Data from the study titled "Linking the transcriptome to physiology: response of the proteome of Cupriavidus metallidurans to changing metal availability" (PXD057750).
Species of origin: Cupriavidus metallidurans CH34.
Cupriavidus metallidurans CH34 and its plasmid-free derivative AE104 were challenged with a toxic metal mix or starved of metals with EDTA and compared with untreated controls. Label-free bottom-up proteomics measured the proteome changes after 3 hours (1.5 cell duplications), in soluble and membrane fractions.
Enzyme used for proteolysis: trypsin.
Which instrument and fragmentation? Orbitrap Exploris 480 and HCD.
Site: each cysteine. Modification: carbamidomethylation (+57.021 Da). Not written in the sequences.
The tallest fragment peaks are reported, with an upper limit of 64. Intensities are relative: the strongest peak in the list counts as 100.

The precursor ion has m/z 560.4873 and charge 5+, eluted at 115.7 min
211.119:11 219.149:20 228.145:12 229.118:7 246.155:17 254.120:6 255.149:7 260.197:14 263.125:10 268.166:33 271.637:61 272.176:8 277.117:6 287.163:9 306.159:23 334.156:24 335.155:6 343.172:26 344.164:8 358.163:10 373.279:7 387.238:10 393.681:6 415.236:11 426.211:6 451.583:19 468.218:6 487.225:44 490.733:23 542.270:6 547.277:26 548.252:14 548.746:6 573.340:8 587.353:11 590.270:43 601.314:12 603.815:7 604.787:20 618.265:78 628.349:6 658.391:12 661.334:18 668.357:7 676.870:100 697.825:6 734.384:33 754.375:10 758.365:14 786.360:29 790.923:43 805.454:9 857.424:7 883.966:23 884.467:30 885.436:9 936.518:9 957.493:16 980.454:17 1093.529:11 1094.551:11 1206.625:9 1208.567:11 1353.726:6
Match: ARN(deam)SGMPAVFWLDPYRPHEAELIK
Assignment confidence: 98%
Mods: deamidation on N3
Theoretical neutral mass: 2797.4010 Da
Error: -0.3 ppm
Matched intensity: 63%
Bond coverage: 15 of 23
From protein: Isocitrate dehydrogenase [NADP] (icdA, Q1LGX5)
Matched peaks: 211.119 b2-NH3, 228.145 b2, 229.118 int(LD), 260.197 y2, 268.166 int(PAV), 306.159 int(FW-CO), 334.156 int(FW), 343.172 b3, 358.163 b7^2, 373.279 y3, 393.681 b8^2, 415.236 int(PAVF), 451.583 y11^3, 487.225 b5, 590.270 a6, 601.314 int(PAVFW), 618.265 b6, 628.349 y10^2, 668.357 y11-NH3^2, 676.870 y11^2, 734.384 y12^2, 758.365 a8, 786.360 b8, 790.923 y13^2, 857.424 a9, 883.966 y14^2, 884.467 y14^2 13C, 885.436 b9, 936.518 y8, 957.493 y15^2